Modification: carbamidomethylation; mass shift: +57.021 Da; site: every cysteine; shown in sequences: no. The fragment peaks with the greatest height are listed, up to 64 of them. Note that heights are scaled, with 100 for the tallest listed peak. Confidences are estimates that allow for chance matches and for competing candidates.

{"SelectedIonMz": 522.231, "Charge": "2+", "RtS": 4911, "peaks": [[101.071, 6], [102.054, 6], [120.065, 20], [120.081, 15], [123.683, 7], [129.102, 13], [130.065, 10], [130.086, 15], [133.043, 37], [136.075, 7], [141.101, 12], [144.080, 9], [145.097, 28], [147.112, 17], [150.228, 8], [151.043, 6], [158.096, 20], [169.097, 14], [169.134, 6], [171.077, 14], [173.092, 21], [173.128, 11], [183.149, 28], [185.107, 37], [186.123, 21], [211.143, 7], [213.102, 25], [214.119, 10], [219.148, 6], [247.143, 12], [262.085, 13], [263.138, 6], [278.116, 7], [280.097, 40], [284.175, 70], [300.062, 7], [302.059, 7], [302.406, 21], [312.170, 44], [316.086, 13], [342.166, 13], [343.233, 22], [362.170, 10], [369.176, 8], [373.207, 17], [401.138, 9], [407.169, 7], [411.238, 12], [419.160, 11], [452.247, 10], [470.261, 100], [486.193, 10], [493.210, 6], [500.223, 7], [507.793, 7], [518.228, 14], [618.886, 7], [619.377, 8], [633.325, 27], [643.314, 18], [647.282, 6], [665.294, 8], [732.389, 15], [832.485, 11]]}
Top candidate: TAMDVFVCT 99%
Modifications: only the fixed ones
Molecular formula: C44H70N10O15S2
Monoisotopic mass: 1042.4464 Da
Bonds covered: 6 of 8
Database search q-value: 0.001
From protein: Vitamin D-binding protein (GC, P02774)
Protein positions: 304-312
Protein's organism: Homo sapiens
Precursor neutral mass: 1042.447 Da
Cleavage: one end was not made by the enzyme
Ion assignments:
102.054 y1-H2O
120.065 y1
120.081 immonium F
133.043 immonium C(cam)
145.097 a2
173.092 b2
262.085 y2-H2O
280.097 y2
419.160 b4
518.228 b5
647.282 b6-H2O
665.294 b6

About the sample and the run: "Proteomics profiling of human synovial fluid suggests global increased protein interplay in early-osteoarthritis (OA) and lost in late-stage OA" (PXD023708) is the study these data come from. Sampled organism(s): Homo sapiens. Sample details: material: synovial fluid; clinical group: knee osteoarthritis. enzyme=trypsin. The spectra come from Q Exactive HF-X, and fragmentation was by HCD.